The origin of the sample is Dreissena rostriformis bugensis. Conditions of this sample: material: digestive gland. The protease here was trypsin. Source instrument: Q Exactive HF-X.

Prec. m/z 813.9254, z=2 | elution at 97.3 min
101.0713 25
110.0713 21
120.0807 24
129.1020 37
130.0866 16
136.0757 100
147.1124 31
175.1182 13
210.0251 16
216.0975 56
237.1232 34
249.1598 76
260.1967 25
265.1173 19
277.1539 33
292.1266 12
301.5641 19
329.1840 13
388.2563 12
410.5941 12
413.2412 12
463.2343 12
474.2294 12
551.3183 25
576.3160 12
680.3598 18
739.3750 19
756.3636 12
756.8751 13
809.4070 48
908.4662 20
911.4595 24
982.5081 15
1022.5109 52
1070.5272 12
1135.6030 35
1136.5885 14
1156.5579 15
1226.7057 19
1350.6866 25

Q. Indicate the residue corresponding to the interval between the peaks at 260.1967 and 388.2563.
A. That is a gap of 128.0596, so it matches glutamine (Q) (residue mass 128.0586).

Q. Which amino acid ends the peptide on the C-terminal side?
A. Residue: lysine (K).

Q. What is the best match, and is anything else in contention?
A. LYSQLNVEEYQLK [very strong]

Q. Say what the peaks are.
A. imm Q at 101.0713; y1-H2O at 129.1020; y1-NH3 at 130.0866; imm Y at 136.0757; y1 at 147.1124; internal SQ at 216.0975; a2 at 249.1598; y2 at 260.1967; b2 at 277.1539; internal YQ at 292.1266; internal SQL at 329.1840; y3 at 388.2563; b4-H2O at 474.2294; y4 at 551.3183; y5 at 680.3598; y6 at 809.4070; y7 at 908.4662; y8 at 1022.5109; y9 at 1135.6030; y11 at 1350.6866